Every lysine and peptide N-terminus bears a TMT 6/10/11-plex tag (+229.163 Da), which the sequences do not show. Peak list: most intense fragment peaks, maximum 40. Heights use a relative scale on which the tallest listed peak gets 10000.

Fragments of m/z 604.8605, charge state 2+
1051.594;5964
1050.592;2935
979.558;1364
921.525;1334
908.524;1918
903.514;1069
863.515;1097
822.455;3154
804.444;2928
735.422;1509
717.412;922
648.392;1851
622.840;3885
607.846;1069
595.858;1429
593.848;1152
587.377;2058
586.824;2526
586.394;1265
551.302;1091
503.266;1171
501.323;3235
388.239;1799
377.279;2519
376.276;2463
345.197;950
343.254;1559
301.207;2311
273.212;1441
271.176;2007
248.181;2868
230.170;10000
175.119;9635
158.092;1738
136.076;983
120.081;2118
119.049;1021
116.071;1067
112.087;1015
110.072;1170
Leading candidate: ASLFSSVLR
Certainty: 99%
Next best: nothing close
Formula: C52[13C]4H94N13[15N]O15
Calculated mass: 1207.7128 Da
Mass error: -5.2 ppm
Bonds covered: 8 of 8
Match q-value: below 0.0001
Protein: ATP-binding cassette sub-family B member 10, mitochondrial (ABCB10, A0A9L0RH67)
Location: 262-270
Species: Equus caballus
Fragment ions:
1051.594;5964 ?
1050.592;2935 ?
979.558;1364 ?
921.525;1334 b7
908.524;1918 y8
903.514;1069 b7-H2O
863.515;1097 ?
822.455;3154 b6
804.444;2928 b6-H2O
735.422;1509 b5
717.412;922 b5-H2O
648.392;1851 b4
622.840;3885 ?
607.846;1069 ?
595.858;1429 parent-H2O++
593.848;1152 ?
587.377;2058 ?
586.824;2526 ?
586.394;1265 ?
551.302;1091 ?
503.266;1171 ?
501.323;3235 b3
388.239;1799 b2
377.279;2519 ?
376.276;2463 ?
345.197;950 ?
343.254;1559 ?
301.207;2311 b1
273.212;1441 a1
271.176;2007 y2-NH3
248.181;2868 ?
230.170;10000 whole tag
175.119;9635 y1
158.092;1738 y1-NH3
136.076;983 ?
120.081;2118 immonium F
119.049;1021 ?
116.071;1067 ?
112.087;1015 immonium R-NH3
110.072;1170 ?

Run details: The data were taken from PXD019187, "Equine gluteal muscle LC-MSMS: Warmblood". Sample: Equus caballus. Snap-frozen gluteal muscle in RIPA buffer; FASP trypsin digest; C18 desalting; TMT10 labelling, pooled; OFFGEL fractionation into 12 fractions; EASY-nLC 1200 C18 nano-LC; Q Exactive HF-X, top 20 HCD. Experimental condition: strain: Warmblood; material: gluteus medius muscle; mixed groups: myofibrillar myopathy and control horses in one TMT10 set; extract: RIPA buffer protein extract, tryptic peptides. Digestion was done with trypsin.